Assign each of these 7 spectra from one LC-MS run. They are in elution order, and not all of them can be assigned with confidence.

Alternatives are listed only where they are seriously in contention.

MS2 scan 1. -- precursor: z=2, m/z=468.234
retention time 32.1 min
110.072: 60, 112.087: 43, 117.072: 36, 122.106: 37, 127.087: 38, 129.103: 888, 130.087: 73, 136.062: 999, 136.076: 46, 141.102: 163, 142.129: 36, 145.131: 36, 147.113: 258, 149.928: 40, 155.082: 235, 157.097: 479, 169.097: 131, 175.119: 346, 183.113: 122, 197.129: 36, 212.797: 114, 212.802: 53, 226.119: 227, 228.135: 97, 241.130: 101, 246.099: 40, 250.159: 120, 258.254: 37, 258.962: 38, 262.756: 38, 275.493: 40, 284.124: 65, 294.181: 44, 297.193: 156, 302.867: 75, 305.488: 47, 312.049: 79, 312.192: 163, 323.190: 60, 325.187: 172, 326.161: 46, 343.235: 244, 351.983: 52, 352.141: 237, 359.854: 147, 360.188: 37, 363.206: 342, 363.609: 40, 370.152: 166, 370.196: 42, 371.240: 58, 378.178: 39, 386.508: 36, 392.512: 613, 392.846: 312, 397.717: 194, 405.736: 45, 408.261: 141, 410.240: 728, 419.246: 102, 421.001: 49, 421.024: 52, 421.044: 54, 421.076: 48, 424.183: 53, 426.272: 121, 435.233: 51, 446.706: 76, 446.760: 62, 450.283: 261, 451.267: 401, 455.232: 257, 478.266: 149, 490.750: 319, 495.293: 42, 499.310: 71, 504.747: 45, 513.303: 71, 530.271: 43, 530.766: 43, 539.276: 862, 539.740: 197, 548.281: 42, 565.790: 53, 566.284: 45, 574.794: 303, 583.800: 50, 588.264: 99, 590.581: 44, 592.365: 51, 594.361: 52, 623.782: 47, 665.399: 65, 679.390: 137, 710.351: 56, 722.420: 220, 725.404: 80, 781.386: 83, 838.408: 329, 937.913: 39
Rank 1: PGAVST(+79.97)PVK (confidence 80%) or something else (confidence 20%)
Peak annotations:
mz,ion
127.087,a2
129.103,y1-H2O
130.087,y1-NH3
147.113,y1
155.082,b2
226.119,b3
297.193,a4
325.187,b4
343.235,y3
419.246,parent-H3PO4 2+
426.272,y4-H3PO4
513.303,y5-H3PO4
710.351,y6
781.386,y7
838.408,y8

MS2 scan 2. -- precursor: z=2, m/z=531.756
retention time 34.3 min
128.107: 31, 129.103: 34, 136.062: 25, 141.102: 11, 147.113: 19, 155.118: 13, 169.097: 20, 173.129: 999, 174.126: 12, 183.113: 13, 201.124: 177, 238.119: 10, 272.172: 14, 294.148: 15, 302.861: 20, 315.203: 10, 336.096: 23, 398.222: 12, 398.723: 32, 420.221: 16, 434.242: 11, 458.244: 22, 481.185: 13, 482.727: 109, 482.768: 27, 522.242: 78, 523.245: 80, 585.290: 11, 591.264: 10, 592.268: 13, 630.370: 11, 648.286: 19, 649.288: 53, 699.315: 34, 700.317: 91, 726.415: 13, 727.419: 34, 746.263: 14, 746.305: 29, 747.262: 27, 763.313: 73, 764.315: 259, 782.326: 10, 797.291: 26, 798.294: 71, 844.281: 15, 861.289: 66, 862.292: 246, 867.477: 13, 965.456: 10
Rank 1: PAS(+79.97)PPAFPAK (confidence 80%) or something else (confidence 20%)
Peak annotations:
mz,ion
129.103,y1-H2O
141.102,a2
147.113,y1
169.097,b2
201.124,y2-NH3
238.119,b3-H3PO4
315.203,y3
336.096,b3
398.723,y8-H3PO4 2+
434.242,y9-H3PO4 2+
482.768,parent-H3PO4 2+
523.245,parent-NH3 2+
727.419,y7
867.477,y9-H3PO4
965.456,y9

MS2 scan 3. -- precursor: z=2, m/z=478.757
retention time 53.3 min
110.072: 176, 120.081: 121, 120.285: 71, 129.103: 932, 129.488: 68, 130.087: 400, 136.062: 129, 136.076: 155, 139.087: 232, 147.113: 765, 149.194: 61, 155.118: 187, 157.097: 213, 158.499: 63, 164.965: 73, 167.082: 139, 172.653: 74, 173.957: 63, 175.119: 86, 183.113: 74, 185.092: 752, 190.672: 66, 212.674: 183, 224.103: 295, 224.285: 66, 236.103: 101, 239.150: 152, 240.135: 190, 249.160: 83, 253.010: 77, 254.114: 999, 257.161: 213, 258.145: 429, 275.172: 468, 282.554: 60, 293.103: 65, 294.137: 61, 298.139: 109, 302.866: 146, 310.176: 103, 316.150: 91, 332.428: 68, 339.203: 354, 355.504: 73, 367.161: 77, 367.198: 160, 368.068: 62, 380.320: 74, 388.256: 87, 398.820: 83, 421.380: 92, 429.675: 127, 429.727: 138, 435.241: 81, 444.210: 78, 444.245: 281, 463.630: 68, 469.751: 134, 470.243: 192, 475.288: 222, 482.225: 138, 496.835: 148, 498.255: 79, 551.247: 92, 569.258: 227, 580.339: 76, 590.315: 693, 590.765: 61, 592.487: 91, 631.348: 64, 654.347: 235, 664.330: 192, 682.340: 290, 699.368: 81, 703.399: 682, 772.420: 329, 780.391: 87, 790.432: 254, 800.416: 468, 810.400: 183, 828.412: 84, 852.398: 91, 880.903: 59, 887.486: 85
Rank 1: S(-18.01)PSIDSIQK (confidence 85%) or something else (confidence 15%)
Peak annotations:
mz,ion
129.103,y1-H2O
130.087,y1-NH3
139.087,a2
147.113,y1
157.097,internal PS-CO
167.082,b2
185.092,internal PS
236.103,b3-H2O
254.114,b3
257.161,y2-H2O
258.145,y2-NH3
275.172,y2
298.139,internal SID-H2O
316.150,internal SID
339.203,a4
367.198,b4
388.256,y3
435.241,y8-H2O 2+
444.210,internal DSIQ
444.245,y8 2+
469.751,parent-H2O 2+
470.243,parent-NH3 2+
475.288,y4
482.225,b5
551.247,b6-H2O
569.258,b6
590.315,y5
654.347,a7
664.330,b7-H2O
682.340,b7
703.399,y6
772.420,y7-H2O
790.432,y7
810.400,b8
887.486,y8

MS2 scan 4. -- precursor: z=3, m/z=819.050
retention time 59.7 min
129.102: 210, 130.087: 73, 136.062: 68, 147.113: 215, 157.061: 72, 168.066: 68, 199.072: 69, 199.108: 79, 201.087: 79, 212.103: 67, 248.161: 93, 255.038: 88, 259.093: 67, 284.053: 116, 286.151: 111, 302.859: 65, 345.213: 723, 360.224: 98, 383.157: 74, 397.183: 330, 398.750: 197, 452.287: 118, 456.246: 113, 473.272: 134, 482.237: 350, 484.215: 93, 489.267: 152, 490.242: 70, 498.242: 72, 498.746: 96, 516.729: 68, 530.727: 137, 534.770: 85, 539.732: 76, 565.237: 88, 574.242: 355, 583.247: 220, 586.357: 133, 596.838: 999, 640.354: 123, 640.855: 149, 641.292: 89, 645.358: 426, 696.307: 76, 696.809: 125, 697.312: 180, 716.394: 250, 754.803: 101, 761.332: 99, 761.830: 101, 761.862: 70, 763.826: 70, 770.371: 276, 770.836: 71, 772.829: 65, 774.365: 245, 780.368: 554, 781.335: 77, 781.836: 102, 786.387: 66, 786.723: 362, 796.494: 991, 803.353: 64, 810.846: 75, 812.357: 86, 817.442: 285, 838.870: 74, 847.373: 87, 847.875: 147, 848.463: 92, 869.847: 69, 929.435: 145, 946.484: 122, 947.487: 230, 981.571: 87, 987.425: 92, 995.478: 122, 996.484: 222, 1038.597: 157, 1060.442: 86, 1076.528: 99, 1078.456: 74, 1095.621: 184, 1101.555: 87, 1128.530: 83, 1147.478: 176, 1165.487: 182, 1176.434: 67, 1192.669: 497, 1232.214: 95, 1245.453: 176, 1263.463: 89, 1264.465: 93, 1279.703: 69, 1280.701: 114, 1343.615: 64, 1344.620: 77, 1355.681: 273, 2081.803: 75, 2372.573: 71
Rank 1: SS(+79.97)PESQHGGTQSPGGGQPLLQPTK (confidence 65%) or S(+79.97)SPESQHGGTQSPGGGQPLLQPTK (confidence 30%)
Same sequence; the site is what is uncertain.
Peak annotations for the leading candidate:
mz,ion
129.102,y1-H2O
130.087,y1-NH3
147.113,y1
157.061,b2-H3PO4
212.103,internal PGG
248.161,y2
255.038,b2
345.213,y3
383.157,b4-H3PO4
397.183,internal PGGGQ
398.750,y7 2+
452.287,internal QPLL
456.246,y4-NH3
473.272,y4
539.732,b11-H3PO4 2+
583.247,b12-H3PO4 2+
586.357,y5
596.838,y12 2+
640.354,y13 2+
640.855,y13 2+ 13C
781.335,b17-H3PO4 2+
781.836,b17-H3PO4 2+ 13C
786.387,parent-H3PO4 3+
796.494,y7
869.847,b18-H2O 2+
981.571,y9
1038.597,y10
1078.456,b11-H3PO4
1095.621,y11
1165.487,b12-H3PO4
1176.434,b11
1192.669,y12
1245.453,b12-H2O
1263.463,b12
1264.465,b12 13C
1279.703,y13

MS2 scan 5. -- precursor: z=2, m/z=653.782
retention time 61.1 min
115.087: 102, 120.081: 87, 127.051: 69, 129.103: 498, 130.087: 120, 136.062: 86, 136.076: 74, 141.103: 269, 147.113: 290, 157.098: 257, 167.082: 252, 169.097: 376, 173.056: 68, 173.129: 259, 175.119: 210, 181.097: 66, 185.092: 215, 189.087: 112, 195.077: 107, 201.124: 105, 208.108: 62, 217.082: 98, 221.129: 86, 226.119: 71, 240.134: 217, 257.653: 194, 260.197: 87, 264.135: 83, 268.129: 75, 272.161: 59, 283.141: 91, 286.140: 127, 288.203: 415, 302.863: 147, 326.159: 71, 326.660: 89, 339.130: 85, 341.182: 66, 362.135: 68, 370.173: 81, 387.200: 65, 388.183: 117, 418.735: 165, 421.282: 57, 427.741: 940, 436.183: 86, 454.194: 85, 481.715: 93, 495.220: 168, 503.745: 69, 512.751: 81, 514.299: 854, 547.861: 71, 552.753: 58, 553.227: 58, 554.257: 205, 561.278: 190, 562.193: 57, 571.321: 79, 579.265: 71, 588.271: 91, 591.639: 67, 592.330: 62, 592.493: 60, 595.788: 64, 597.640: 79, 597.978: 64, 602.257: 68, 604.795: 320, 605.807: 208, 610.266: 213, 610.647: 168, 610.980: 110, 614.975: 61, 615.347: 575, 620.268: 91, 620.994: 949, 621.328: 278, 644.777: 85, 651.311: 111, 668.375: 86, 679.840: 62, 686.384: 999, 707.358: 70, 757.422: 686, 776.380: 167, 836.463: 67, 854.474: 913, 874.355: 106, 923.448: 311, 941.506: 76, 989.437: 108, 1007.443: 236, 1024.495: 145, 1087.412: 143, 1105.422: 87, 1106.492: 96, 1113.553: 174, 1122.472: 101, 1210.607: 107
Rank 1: SPTFS(+79.97)DSTSAVK (confidence 98%)
Peak annotations:
mz,ion
120.081,Imm-F
129.103,y1-H2O
130.087,y1-NH3
147.113,y1
157.098,a2
167.082,b2-H2O
185.092,b2
268.129,b3-H2O
286.140,b3
512.751,y10-H3PO4 2+
553.227,y10-NH3 2+
561.278,y11-H3PO4 2+
592.330,y6
604.795,parent-H3PO4 2+
610.266,y11 2+
644.777,parent-H2O 2+
707.358,y7
776.380,y8-H3PO4
874.355,y8
923.448,y9-H3PO4
1024.495,y10-H3PO4
1122.472,y10

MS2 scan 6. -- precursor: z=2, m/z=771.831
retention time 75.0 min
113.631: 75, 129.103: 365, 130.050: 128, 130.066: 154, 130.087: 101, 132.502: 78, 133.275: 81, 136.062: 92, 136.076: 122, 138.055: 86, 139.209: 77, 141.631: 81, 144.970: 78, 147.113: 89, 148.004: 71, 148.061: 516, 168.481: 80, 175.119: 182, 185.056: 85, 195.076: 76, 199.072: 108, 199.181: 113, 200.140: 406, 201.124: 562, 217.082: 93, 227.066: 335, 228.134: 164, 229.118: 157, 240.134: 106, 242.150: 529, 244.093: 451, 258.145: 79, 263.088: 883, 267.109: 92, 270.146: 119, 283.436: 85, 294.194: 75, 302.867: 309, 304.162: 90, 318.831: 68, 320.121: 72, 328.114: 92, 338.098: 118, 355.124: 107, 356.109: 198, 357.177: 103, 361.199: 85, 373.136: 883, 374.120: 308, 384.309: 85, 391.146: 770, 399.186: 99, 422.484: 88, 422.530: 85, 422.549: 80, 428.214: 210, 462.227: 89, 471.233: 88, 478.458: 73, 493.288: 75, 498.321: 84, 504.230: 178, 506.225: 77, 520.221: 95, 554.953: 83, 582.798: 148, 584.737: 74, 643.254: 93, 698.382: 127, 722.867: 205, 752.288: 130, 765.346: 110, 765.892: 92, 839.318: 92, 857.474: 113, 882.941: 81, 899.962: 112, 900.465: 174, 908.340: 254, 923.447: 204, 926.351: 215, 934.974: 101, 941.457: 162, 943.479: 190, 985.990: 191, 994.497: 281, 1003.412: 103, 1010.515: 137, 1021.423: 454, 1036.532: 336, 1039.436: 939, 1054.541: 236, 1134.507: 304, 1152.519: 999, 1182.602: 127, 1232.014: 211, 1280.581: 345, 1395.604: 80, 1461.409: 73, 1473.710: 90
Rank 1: KETS(+79.97)PESSLIQDE (confidence 85%) or KET(+79.97)SPESSLIQDE (confidence 15%)
Same sequence; the site is what is uncertain.
Peak annotations for the leading candidate:
mz,ion
130.050,y1-H2O
148.061,y1
199.072,internal ES-H2O
201.124,internal SL
217.082,internal ES
240.134,b2-H2O
242.150,internal IQ
244.093,internal QD
258.145,b2
263.088,y2
357.177,internal IQD
373.136,y3-H2O
374.120,y3-NH3
391.146,y3
428.214,b4-H3PO4
471.233,b9-H3PO4 2+
504.230,y4
520.221,b9 2+
752.288,b6
839.318,b7
908.340,b8-H2O
926.351,b8
941.457,b9-H3PO4
1021.423,b9-H2O
1039.436,b9
1054.541,b10-H3PO4
1134.507,b10-H2O
1152.519,b10
1182.602,b11-H3PO4
1280.581,b11
1395.604,b12

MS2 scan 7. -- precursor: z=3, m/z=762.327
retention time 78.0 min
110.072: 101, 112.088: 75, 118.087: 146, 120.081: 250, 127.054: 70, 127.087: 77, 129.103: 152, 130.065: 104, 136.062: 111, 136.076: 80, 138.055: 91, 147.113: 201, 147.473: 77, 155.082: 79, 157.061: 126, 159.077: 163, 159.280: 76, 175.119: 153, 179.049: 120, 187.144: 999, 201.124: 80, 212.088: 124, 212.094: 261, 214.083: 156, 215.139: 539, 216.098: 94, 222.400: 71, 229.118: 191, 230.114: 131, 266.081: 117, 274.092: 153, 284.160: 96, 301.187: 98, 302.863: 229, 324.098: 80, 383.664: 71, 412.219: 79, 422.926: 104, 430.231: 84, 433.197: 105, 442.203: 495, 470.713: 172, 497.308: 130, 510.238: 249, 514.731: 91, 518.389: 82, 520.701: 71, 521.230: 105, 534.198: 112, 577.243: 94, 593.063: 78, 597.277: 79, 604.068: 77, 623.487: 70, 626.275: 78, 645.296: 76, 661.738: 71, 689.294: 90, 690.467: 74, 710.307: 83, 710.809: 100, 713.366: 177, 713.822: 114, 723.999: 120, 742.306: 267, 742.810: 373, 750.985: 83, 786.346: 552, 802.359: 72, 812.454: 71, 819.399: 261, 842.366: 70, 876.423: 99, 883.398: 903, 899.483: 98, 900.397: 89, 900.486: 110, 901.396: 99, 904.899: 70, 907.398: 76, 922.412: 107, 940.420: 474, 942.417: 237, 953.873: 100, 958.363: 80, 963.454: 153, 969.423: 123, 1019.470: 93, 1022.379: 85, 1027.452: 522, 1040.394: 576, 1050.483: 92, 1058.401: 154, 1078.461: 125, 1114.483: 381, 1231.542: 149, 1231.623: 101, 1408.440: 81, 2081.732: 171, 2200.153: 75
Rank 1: TLSQSS(+79.97)ESGTLSSGPPGHTM(+15.99)EV (confidence 35%) or TLSQSSES(+79.97)GTLSSGPPGHTM(+15.99)EV (confidence 30%) or TLSQS(+79.97)SESGTLSSGPPGHTM(+15.99)EV (confidence 25%)
Same sequence; the site is what is uncertain.
Peak annotations for the leading candidate:
mz,ion
110.072,Imm-H
118.087,y1
127.087,internal GP-CO
155.082,internal GP
159.077,internal GT
187.144,a2
201.124,internal LS
215.139,b2
216.098,internal SQ
229.118,y2-H2O
284.160,b3-H2O
412.219,b4-H2O
430.231,b4
433.197,y8-H2O 2+
442.203,y8 2+
470.713,y9 2+
689.294,y6
786.346,y7
802.359,b8-H3PO4
819.399,y8-CH4SO
876.423,y9-CH4SO
883.398,y8
922.412,y9-H2O
940.420,y9
963.454,y10-CH4SO
1027.452,y10
1040.394,b10-H2O
1050.483,y11-CH4SO
1058.401,b10
1114.483,y11

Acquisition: Organism of origin: Homo sapiens. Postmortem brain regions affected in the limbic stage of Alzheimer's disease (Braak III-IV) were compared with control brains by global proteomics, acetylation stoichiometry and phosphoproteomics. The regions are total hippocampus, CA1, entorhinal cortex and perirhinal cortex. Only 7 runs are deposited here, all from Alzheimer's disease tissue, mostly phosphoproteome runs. The sample was digested using trypsin. Acquisition: HCD on Q Exactive HF.